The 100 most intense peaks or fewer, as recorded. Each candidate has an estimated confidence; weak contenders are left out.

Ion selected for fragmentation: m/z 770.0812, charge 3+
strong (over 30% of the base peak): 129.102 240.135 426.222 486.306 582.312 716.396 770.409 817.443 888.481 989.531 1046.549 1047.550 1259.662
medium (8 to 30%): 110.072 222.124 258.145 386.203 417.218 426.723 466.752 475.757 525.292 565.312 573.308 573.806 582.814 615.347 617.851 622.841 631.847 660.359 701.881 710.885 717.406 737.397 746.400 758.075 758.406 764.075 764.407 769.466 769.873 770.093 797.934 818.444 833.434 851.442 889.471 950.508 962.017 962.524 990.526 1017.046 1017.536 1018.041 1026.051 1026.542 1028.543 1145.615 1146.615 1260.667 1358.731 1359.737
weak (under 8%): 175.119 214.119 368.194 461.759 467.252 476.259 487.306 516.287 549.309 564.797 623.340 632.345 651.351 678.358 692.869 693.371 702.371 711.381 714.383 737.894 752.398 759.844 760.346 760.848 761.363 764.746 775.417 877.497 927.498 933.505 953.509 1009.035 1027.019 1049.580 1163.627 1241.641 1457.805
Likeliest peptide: EKQGATVHVVNVGTATTEPTIR
Match confidence: almost certain, 99%
Elemental formula: C98H166N30O34 | Calculated monoisotopic mass: 2307.2183 Da | Error: +1.5 ppm | Backbone bonds with an ion: 16 of 21 | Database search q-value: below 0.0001 | Protein's organism: Cellulophaga lytica | Precursor neutral mass: 2307.222 Da
Explained peaks: y1 175.119 | y4 486.306 | y5 615.347 | y6 716.396 | y7 817.443 | y8 888.481 | y9 989.531 | y10 1046.549 | y11 1145.615 | y11 2+ 573.308 | y12 1259.662 | y13 1358.731 | y14 1457.805 | y15 2+ 797.934 | y18 2+ 933.505 | y19 2+ 962.017 | y20 2+ 1026.051 | b2 258.145 | b3 386.203 | b7 714.383 | b8 851.442 | b8 2+ 426.222 | b9 950.508 | b9 2+ 475.757 | b10 1049.580 | b10 2+ 525.292 | b11 1163.627 | b11 2+ 582.312 | b12 2+ 631.847 | b13 2+ 660.359 | b14 2+ 710.885 | b15 2+ 746.400 | y10-H2O 1028.543 | y11-NH3 2+ 564.797 | y12-H2O 1241.641 | y17-NH3 2+ 889.471 | y19-NH3 2+ 953.509 | y20-H2O 2+ 1017.046 | y20-NH3 2+ 1017.536 | b2-H2O 240.135 | b3-H2O 368.194 | b8-H2O 833.434 | b8-H2O 2+ 417.218 | b9-H2O 2+ 466.752 | b10-H2O 2+ 516.287 | b12-H2O 2+ 622.841 | b13-H2O 2+ 651.351 | b14-H2O 2+ 701.881 | b14-NH3 2+ 702.371 | b15-H2O 2+ 737.397 | precursor-H2O 3+ 764.075 | internal VN 214.119 | Imm-H 110.072 | b8 2+ iso1 426.723 | b9-H2O 2+ iso1 467.252 | b9 2+ iso1 476.259 | y4 iso1 487.306 | y11 2+ iso1 573.806 | b11 2+ iso1 582.814 | b12-H2O 2+ iso1 623.340 | b12 2+ iso1 632.345 | b14 2+ iso1 711.381 | b15-H2O 2+ iso1 737.894 | precursor-H2O 3+ iso1 764.407 | precursor-H2O 3+ iso2 764.746 | y7 iso1 818.444 | y19 2+ iso1 962.524 | y9 iso1 990.526 | y20-NH3 2+ iso1 1018.041 | y10 iso1 1047.550 | y11 iso1 1146.615 | y12 iso1 1260.667 | y13 iso1 1359.737

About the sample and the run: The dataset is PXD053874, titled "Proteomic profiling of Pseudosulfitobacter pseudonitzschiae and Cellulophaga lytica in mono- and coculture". The study covers Cellulophaga lytica and Pseudosulfitobacter pseudonitzschiae. Recorded for this sample: material: cells from agar colonies; medium: RMAR agar (1.2% agar). enzyme=trypsin. Tandem mass spectra were obtained on Orbitrap Exploris 480 by means of HCD fragmentation.